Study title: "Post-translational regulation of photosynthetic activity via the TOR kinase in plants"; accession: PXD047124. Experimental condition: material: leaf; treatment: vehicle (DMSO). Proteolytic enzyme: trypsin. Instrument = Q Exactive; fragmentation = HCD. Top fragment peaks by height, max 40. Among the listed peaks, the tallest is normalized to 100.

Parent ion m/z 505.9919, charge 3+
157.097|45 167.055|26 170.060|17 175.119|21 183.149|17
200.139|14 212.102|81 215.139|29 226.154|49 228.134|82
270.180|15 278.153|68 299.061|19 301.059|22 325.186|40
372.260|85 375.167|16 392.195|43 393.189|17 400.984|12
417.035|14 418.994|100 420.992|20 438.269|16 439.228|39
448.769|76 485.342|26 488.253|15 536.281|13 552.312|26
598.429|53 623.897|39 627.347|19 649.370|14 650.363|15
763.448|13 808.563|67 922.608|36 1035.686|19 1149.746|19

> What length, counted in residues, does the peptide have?
14 residues.

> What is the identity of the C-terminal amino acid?
K = lysine.

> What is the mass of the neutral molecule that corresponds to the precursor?
Taking the proton mass 1.00728 off the m/z and then multiplying by 3 gives 1514.954 Da.

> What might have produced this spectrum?
GVLPNINPILLPKK
Estimated confidence: 99%

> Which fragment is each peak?
157.097: b(2)
270.180: b(3)
325.186: internal-LPN
372.260: y(3)
438.269: internal-LPNI
439.228: internal-PNIN
485.342: y(4)
536.281: internal-PNINP
598.429: y(5)
623.897: y(11)^2+
808.563: y(7)
922.608: y(8)
1035.686: y(9)
1149.746: y(10)

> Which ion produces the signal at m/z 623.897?
Peak at m/z 623.897, assigned y(11)^2+: the last 11 residues (PNINPILLPKK), charge 2+.

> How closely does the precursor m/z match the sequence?
Theoretical m/z 505.9922; mass error -0.6 ppm.

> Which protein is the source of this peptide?
Histone H2A (LOC104247388, A0A1U7YID1, Nicotiana sylvestris), residues 115 to 128 (not unique: other genes encoding it, 3).